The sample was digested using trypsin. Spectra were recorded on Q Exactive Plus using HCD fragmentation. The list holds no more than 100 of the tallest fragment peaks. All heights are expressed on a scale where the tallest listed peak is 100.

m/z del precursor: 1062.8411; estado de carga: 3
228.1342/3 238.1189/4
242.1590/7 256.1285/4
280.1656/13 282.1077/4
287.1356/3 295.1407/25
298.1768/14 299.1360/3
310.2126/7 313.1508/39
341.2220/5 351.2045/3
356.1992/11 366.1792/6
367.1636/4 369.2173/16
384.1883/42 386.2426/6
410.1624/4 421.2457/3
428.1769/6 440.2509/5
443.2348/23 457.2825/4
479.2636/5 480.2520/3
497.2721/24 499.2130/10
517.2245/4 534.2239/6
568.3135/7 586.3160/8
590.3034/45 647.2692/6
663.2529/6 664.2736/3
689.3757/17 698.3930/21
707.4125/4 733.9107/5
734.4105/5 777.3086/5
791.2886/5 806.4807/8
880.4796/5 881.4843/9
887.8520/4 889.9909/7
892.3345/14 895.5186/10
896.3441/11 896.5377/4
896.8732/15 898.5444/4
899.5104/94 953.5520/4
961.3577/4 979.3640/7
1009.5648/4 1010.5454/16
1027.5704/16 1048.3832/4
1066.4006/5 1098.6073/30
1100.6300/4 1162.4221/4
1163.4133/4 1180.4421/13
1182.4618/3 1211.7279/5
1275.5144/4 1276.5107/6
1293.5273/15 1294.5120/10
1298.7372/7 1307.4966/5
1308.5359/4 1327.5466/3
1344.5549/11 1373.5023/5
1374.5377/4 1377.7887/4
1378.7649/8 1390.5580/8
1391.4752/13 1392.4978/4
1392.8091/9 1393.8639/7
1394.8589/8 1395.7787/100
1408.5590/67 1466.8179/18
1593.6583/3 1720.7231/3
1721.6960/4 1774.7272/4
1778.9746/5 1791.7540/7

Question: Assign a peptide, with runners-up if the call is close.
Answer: TPSTM[+15.9949]ENDSSNLDPSQAPSLAQPLVFSNSK[+8.0142] (98%)

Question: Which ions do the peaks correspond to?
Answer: [(242.1590, "y2"), (356.1992, "y3"), (443.2348, "y4"), (590.3034, "y5"), (689.3757, "y6"), (899.5104, "y8"), (1027.5704, "y9"), (1098.6073, "y10"), (1298.7372, "y12"), (1395.7787, "y13"), (698.3930, "y13^2+"), (1466.8179, "y14"), (733.9107, "y14^2+"), (1778.9746, "y17"), (889.9909, "y17^2+"), (534.2239, "b5"), (777.3086, "b7"), (892.3345, "b8"), (979.3640, "b9"), (1066.4006, "b10"), (1180.4421, "b11"), (1293.5273, "b12"), (1408.5590, "b13"), (1720.7231, "b16"), (1791.7540, "b17"), (881.4843, "y8-H2O"), (1009.5648, "y9-H2O"), (1010.5454, "y9-NH3"), (1377.7887, "y13-H2O"), (1378.7649, "y13-NH3"), (961.3577, "b9-H2O"), (1048.3832, "b10-H2O"), (1162.4221, "b11-H2O"), (1163.4133, "b11-NH3"), (1275.5144, "b12-H2O"), (1276.5107, "b12-NH3"), (1344.5549, "b13-CH4SO"), (1390.5580, "b13-H2O"), (1774.7272, "b17-NH3"), (228.1342, "internal NL"), (238.1189, "internal APS-H2O"), (256.1285, "internal APS"), (280.1656, "internal PSL-H2O"), (287.1356, "internal SQA"), (295.1407, "internal PSQ-H2O"), (298.1768, "internal PSL"), (310.2126, "internal PLV"), (313.1508, "internal PSQ"), (369.2173, "internal APSL"), (384.1883, "internal PSQA"), (428.1769, "internal DPSQ"), (457.2825, "internal PLVF"), (497.2721, "internal PSLAQ"), (734.4105, "y14^2+ M+1")]